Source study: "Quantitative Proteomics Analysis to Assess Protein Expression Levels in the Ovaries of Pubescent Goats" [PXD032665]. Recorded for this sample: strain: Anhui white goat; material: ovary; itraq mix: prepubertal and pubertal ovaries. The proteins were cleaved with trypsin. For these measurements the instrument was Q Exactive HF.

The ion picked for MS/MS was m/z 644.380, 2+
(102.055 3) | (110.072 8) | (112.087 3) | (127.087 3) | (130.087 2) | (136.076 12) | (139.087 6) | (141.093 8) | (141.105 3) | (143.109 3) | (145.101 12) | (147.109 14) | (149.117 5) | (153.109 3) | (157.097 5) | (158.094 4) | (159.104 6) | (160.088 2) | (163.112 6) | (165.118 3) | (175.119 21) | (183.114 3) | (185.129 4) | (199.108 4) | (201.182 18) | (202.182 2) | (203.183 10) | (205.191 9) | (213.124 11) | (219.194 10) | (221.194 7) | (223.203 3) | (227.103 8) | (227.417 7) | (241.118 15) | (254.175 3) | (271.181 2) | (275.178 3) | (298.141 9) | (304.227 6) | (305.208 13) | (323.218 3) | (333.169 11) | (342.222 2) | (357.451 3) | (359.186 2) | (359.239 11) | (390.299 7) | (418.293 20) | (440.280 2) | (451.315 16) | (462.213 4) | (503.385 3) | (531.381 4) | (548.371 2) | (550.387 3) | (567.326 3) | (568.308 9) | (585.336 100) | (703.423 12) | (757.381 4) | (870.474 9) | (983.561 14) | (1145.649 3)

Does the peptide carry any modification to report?
Yes, modified as follows: an iTRAQ 8-plex tag on the N-terminus.

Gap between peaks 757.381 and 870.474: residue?
The observed gap, 113.093, agrees with the residue mass of leucine or isoleucine (L/I), 113.084.

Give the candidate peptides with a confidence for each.
- (itraq8)-ILGDPEALR | 95%

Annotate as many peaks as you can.
y1: 175.119
y3: 359.239
y5: 585.336
y7: 757.381
y8: 870.474
b1: 418.293
b2: 531.381
b4: 703.423
y1-NH3: 158.094
y2-NH3: 271.181
y5-H2O: 567.326
y5-NH3: 568.308
a1: 390.299
a2: 503.385
PEA internal: 298.141
imm. E: 102.055
imm. R-NH3: 112.087

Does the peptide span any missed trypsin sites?
Count: 0.

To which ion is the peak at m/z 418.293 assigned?
The ion b1 gives the peak at m/z 418.293; it corresponds to the first residue (I), charge 1+.

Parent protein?
Transforming growth factor-beta-induced protein ig-h3 (TGFBI, A0A452DR78), residues 296 to 304.